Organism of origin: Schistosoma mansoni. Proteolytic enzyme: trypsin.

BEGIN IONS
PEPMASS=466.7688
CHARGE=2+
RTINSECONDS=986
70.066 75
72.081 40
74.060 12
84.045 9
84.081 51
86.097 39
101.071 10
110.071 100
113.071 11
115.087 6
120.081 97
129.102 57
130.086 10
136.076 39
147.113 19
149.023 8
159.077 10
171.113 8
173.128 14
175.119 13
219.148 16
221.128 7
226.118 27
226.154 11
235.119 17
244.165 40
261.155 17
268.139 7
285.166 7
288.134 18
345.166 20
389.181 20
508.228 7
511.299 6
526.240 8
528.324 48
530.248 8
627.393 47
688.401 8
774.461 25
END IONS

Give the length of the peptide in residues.
Length: 8 residues.

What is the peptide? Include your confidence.
GTFVQRPK
Reliability: high
Not ruled out: none

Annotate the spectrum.
70.066  imm(P)
72.081  imm(V)
74.060  imm(T)
84.045  imm(Q-NH3)
84.081  imm(K-NH3)
101.071  imm(Q)
120.081  imm(F)
129.102  y1-H2O
130.086  y1-NH3
147.113  y1
159.077  b2
226.154  y2-H2O
244.165  y2
285.166  QR internal
288.134  b3-H2O
511.299  y4-NH3
528.324  y4
627.393  y5
774.461  y6

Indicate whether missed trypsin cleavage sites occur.
Count: 0.

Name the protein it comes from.
Putative small nuclear ribonucleoprotein U1a,U2b (G4VK63), residues 147 to 154.

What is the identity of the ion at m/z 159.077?
That peak, m/z 159.077, is b2: the first 2 residues (GT), charge 1+.